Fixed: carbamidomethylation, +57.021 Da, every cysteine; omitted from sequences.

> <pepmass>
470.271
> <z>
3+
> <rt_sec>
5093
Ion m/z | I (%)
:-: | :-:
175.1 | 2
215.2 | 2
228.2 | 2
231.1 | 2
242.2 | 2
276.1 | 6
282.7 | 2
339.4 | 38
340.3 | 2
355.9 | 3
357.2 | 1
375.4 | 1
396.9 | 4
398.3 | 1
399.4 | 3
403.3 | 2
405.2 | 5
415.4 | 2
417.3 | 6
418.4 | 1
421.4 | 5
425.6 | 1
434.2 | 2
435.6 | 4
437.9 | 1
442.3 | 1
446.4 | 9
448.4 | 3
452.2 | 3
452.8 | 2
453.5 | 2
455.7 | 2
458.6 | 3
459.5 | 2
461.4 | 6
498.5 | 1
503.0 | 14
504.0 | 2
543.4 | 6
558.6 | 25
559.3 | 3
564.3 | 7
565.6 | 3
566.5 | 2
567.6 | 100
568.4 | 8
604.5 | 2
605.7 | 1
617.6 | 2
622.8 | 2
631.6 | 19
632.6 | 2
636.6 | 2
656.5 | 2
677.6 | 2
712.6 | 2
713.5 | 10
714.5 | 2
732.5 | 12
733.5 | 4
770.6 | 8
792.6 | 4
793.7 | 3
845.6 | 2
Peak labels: 175.1 [y1], 417.3 [y3], 564.3 [y4], 677.6 [y5], 339.4 [y5++], 792.6 [y6], 396.9 [y6++], 446.4 [y7++], 503.0 [y8++], 567.6 [y9++], 631.6 [y10++], 276.1 [b2], 405.2 [b3], 732.5 [b6], 845.6 [b7], 558.6 [y9-H2O++], 418.4 [y3 isotope], 733.5 [b6 isotope]
Putative peptide: FKELVDLFNKR 99%
Modifications: none
Calculated monoisotopic mass: 1407.7874 Da
Protein's organism: Staphylococcus aureus
Observed mass: 1407.791 Da

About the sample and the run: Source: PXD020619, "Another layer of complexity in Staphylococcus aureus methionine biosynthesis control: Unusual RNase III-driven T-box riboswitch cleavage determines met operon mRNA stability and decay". Sample organism: Staphylococcus aureus subsp. aureus str. Newman. Digestion was done with trypsin. Peptide fragmentation: CID. Fragment masses are of low resolution, good to about 0.5 m/z.